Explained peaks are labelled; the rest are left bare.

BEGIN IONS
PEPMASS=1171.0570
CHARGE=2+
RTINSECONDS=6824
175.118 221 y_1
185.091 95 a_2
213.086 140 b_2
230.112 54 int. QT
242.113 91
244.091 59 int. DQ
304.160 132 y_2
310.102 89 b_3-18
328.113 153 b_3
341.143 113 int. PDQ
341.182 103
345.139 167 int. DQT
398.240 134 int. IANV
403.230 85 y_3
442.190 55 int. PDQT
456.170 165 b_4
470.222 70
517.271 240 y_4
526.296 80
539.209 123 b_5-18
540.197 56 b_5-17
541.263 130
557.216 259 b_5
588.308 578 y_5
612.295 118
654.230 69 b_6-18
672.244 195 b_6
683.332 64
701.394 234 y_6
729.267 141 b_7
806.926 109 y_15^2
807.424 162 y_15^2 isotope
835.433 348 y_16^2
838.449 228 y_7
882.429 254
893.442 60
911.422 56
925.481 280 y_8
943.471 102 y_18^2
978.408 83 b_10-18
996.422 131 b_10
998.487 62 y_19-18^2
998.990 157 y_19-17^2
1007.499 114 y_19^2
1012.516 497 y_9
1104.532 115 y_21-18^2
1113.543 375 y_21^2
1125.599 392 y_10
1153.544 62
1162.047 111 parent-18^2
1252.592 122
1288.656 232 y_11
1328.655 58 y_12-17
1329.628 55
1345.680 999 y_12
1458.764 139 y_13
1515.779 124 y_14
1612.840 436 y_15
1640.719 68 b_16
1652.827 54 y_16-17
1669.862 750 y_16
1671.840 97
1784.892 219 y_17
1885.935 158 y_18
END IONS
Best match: DPDQTDGPGLGYLSSHIANVER
Conf.: secure
Explained intensity: 88%
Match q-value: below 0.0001
Order not shown by the fragments: none

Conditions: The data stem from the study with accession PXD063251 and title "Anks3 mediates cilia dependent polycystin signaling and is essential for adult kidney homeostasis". Sample: Mus musculus. The sample: strain: Pkd1 flox/flox; Pax8rtTA; TetOCre; material: primary kidney cell culture; extract: anti-Anks3 immunoprecipitate, 75 kDa gel band. Proteolysis: trypsin. Recorded on Q Exactive Plus.